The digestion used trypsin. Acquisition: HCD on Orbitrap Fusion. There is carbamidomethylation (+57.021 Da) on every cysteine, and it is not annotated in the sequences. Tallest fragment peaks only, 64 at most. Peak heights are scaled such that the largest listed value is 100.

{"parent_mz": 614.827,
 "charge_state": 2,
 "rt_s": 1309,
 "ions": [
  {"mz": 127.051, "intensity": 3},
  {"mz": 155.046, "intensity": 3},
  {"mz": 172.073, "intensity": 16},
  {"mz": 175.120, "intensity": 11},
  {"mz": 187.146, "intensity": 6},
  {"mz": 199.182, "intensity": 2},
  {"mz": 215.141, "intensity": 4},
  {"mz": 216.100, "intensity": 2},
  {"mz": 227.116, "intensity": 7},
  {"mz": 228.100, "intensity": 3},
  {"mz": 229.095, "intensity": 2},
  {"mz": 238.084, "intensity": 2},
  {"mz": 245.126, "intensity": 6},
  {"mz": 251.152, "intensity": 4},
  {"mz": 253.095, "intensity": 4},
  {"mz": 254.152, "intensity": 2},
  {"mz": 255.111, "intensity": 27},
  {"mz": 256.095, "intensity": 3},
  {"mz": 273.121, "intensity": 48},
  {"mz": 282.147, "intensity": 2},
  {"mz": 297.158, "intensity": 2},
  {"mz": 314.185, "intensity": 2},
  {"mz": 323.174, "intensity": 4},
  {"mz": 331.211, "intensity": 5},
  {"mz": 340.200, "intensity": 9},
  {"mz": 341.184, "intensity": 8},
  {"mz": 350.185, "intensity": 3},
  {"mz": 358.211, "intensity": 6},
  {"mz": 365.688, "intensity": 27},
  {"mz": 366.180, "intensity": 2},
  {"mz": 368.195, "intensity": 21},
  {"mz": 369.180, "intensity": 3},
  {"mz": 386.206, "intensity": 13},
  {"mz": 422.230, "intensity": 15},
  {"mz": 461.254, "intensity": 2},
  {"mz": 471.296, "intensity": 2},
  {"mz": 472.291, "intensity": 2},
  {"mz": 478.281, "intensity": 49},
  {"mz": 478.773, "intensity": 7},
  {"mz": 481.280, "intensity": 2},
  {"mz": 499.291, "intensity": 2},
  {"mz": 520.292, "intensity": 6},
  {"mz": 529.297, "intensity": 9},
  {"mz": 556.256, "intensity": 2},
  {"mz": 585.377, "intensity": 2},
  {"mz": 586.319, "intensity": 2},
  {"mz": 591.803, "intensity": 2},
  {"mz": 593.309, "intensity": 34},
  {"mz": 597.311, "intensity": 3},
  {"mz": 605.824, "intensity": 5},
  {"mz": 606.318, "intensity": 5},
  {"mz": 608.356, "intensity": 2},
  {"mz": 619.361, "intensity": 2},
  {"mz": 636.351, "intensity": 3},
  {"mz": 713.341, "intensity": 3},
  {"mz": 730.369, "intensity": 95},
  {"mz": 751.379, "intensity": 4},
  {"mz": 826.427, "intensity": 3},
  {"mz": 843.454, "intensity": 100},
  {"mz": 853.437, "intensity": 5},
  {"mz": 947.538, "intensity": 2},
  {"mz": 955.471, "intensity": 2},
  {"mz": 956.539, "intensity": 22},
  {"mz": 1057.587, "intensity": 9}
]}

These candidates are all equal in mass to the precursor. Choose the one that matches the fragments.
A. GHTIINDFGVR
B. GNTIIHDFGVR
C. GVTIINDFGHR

Answer: B

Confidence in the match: very high, 99%
Labelled peaks:
- 175.12: y1
- 331.21: y3
- 478.28: y4
- 593.31: y5
- 297.16: y5++
- 730.37: y6
- 365.69: y6++
- 843.45: y7
- 422.23: y7++
- 956.54: y8
- 478.77: y8++
- 1057.59: y9
- 529.30: y9++
- 586.32: y10++
- 172.07: b2
- 273.12: b3
- 386.21: b4
- 499.29: b5
- 636.35: b6
- 751.38: b7
- 955.47: b9
- 314.19: y3-NH3
- 461.25: y4-NH3
- 713.34: y6-NH3
- 826.43: y7-NH3
- 520.29: y9-H2O++
- 155.05: b2-NH3
- 255.11: b3-H2O
- 256.10: b3-NH3
- 368.20: b4-H2O
- 369.18: b4-NH3
- 481.28: b5-H2O
- 245.13: a3
- 358.21: a4
- 471.30: a5
- 608.36: a6
- 605.82: parent-H2O++
- 606.32: parent-NH3++
- 187.15: internal-TI-CO
- 215.14: internal-TI
- 216.10: internal-NT
- 251.15: internal-IH
- 253.10: internal-HD
- 366.18: internal-IHD